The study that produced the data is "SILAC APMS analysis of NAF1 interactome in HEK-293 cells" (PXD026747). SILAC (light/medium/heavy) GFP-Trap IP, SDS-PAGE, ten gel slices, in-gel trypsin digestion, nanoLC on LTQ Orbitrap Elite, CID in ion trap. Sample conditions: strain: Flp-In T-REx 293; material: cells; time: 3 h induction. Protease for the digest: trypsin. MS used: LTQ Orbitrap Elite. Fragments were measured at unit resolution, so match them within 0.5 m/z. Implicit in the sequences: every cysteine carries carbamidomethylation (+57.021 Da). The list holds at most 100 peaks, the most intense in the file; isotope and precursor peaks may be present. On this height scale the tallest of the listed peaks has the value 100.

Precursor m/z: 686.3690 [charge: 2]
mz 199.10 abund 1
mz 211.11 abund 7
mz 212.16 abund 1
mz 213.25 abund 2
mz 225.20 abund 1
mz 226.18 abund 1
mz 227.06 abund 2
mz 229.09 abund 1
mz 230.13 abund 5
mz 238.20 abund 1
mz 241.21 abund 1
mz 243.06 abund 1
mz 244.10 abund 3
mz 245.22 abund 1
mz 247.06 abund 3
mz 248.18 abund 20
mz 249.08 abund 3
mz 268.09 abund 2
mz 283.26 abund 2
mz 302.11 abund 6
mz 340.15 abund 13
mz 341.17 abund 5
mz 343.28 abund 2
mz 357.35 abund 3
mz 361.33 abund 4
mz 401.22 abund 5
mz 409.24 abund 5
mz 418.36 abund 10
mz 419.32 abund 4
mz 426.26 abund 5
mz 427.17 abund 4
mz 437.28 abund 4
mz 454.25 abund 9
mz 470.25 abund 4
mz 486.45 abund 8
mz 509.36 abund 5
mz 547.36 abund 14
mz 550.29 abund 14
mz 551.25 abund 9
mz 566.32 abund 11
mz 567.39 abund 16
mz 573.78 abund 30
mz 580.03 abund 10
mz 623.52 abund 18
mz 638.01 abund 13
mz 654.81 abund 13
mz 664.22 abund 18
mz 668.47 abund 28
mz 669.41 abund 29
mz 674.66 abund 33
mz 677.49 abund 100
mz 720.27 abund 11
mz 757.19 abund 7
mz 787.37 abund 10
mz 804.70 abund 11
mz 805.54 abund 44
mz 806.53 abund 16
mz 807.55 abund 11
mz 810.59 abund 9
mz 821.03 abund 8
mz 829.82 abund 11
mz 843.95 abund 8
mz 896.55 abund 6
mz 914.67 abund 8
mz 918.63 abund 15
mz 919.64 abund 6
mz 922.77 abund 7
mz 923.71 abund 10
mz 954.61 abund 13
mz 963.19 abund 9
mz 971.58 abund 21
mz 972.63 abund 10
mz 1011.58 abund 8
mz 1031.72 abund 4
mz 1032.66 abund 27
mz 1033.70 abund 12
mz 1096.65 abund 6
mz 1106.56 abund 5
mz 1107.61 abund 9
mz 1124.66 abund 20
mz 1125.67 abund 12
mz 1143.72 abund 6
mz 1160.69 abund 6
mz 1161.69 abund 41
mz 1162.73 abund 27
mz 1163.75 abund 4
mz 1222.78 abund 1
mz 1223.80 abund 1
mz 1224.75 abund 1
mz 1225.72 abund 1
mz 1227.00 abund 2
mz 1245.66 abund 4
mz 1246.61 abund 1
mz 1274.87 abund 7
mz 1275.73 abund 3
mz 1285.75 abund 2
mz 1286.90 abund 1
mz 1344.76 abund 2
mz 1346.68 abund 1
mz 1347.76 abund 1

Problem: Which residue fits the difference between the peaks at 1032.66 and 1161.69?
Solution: That is a gap of 129.03, so it matches glutamate (E) (residue mass 129.04).

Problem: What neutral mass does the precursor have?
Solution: 1370.723 Da. Working: subtract the proton mass 1.00728 from the m/z, then multiply by 2.

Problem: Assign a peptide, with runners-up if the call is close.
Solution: PLENLEEEGLPK[+4.0251]
P(correct): 99%

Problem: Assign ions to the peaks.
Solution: y2 +PK[+4.0251] at 248.18; y3 +L at 361.33; y4 +G at 418.36; y5 +E at 547.36; y7 +EE at 805.54; y8 +L at 918.63; y9 +N at 1032.66; y10 +E at 1161.69; y11 +L at 1274.87; y11++ at 638.01; b2 +PL at 211.11; b3 +E at 340.15; b4 +N at 454.25; b5 +L at 567.39; b8 +EEE at 954.61; b9 +G at 1011.58; b10 +L at 1124.66; y3-H2O at 343.28; y10-H2O at 1143.72; b4-NH3 at 437.28; b5-NH3 at 550.29; b10-H2O at 1106.56; b10-NH3 at 1107.61; a4 at 426.26; a6 at 668.47; a10 at 1096.65; p-H2O++ at 677.49; y7 M+1 at 806.53; y8 M+1 at 919.64; y9 M+1 at 1033.70; b10 M+1 at 1125.67; y10 M+1 at 1162.73; y11 M+1 at 1275.73

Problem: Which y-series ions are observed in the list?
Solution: y2, y3, y4, y5, y7, y8, y9, y10 and y11.

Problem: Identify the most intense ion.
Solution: m/z 677.49 is labelled p-H2O++, which refers to the whole peptide after loss of water.

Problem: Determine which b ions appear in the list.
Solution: b2, b3, b4, b5, b8, b9 and b10.

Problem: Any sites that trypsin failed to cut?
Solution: Zero.